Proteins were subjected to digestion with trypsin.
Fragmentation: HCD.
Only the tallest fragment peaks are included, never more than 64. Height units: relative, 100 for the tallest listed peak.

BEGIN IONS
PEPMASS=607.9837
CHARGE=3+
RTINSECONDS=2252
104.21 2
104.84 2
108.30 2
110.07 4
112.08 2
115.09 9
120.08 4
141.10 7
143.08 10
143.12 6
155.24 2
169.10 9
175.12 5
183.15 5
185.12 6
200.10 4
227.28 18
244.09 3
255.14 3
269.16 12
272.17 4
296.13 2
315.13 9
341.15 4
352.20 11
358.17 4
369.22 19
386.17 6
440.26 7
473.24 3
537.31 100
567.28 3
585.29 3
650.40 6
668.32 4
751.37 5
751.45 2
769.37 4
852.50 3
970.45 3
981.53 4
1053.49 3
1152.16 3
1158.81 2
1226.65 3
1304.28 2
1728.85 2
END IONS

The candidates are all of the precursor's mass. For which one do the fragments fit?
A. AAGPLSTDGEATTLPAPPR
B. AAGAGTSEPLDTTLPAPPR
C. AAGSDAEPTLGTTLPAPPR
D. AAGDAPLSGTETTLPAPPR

Answer: D, AAGDAPLSGTETTLPAPPR.

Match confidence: secure
Annotation: 175.12 -> y1; 272.17 -> y2; 369.22 -> y3; 185.12 -> y3^2; 440.26 -> y4; 537.31 -> y5; 269.16 -> y5^2; 650.40 -> y6; 751.45 -> y7; 852.50 -> y8; 1226.65 -> y12; 143.08 -> b2; 200.10 -> b3; 315.13 -> b4; 386.17 -> b5; 970.45 -> b11; 255.14 -> y2-NH3; 352.20 -> y3-NH3; 1053.49 -> b12-H2O; 115.09 -> a2; 358.17 -> a5; 141.10 -> internal AP-CO; 169.10 -> internal AP; 244.09 -> internal AGD; 341.15 -> internal GDAP; 585.29 -> internal PLSGTE